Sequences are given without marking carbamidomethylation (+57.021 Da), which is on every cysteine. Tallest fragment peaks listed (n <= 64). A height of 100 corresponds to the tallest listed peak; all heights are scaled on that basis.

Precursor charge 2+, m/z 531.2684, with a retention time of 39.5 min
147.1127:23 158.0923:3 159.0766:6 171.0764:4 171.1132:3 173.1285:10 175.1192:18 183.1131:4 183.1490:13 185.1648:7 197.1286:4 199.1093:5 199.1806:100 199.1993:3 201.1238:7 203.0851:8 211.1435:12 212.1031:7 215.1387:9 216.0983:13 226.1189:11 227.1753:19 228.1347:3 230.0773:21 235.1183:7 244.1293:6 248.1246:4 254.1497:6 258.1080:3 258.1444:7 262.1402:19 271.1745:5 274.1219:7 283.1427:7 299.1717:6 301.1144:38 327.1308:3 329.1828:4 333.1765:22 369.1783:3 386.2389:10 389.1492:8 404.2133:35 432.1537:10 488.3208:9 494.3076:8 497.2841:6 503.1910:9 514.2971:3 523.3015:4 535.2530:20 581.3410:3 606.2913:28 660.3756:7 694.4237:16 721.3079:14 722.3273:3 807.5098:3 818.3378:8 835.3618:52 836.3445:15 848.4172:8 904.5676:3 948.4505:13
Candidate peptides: {"LLNDAMAADK": 0.99}
Chemical formula: C44H76N12O16S; Monoisotopic mass: 1060.5223 Da; Error: -0.0 ppm; Intensity explained: 58%; Species: Equus caballus; Precursor neutral mass: 1060.522 Da; Residues whose order the peaks leave open: N3-D4
Labelled peaks: 147.1127 [y1], 262.1402 [y2], 333.1765 [y3], 404.2133 [y4], 535.2530 [y5], 606.2913 [y6], 835.3618 [y8], 948.4505 [y9], 227.1753 [b2], 244.1293 [y2-18], 818.3378 [y8-17], 199.1806 [a2], 203.0851 [internal AM], 228.1347 [internal LN], 230.0773 [internal ND], 258.1080 [internal AAD], 274.1219 [internal AMA], 301.1144 [internal NDA], 389.1492 [internal DAMA], 432.1537 [internal NDAM]
Likely also present: GTPLISPHIK (2+), giving 159.0766 [b2], 494.3076 [y4], 581.3410 [y5], 694.4237 [y6], 807.5098 [y7]

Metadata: This one is from Equus caballus. Plasma lysed in Na2CO3 with inhibitors, sonicated, urea/thiourea denatured, reduced (DTT), alkylated (iodoacetamide), Lys-C/trypsin digested, lipids precipitated with formic acid, desalted; processed in batches of 12; LC-MS/MS on Orbitrap (Exactive Plus / Exploris 480). The protease here was trypsin. Spectra were acquired by HCD fragmentation.